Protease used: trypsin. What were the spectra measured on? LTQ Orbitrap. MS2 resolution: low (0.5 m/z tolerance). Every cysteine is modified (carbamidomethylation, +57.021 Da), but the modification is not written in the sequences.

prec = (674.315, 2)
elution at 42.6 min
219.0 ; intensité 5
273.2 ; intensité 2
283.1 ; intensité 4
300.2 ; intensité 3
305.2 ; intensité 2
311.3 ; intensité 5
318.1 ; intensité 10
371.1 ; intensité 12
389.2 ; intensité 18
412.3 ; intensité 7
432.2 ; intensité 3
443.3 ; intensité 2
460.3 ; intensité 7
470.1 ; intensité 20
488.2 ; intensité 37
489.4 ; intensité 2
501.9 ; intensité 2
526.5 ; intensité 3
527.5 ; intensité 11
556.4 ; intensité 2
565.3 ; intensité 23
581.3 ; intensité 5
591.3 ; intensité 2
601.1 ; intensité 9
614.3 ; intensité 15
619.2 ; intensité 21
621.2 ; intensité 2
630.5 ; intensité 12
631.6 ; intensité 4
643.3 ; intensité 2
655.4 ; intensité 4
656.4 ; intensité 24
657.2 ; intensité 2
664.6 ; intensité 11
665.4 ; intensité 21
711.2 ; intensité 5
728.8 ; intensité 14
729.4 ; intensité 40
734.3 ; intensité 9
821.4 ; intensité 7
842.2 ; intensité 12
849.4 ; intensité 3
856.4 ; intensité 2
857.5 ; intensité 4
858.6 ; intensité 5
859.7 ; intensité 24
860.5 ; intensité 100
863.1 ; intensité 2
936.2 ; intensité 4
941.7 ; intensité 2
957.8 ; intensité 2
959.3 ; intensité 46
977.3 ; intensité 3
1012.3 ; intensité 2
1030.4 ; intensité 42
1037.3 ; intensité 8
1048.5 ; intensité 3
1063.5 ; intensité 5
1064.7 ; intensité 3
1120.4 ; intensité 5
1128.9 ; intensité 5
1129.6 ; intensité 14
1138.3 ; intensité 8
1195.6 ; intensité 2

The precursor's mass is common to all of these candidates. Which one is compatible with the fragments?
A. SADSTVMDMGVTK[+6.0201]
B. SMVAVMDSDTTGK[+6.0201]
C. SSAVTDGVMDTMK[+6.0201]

Best fit: B

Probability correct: 0.99
Peak assignments:
219.0 b2
300.2 b3-H2O
311.3 y3
318.1 b3
371.1 b4-H2O
389.2 b4
412.3 y4
460.3 a5
470.1 b5-H2O
488.2 b5
489.4 b5+i
527.5 y5
565.3 y11(2+)
601.1 b6-H2O
614.3 y6
619.2 b6
665.4 p-H2O(2+)
711.2 y7-H2O
729.4 y7
734.3 b7
821.4 b8
842.2 y8-H2O
860.5 y8
936.2 b9
959.3 y9
1030.4 y10
1037.3 b10
1120.4 b11-H2O
1129.6 y11
1138.3 b11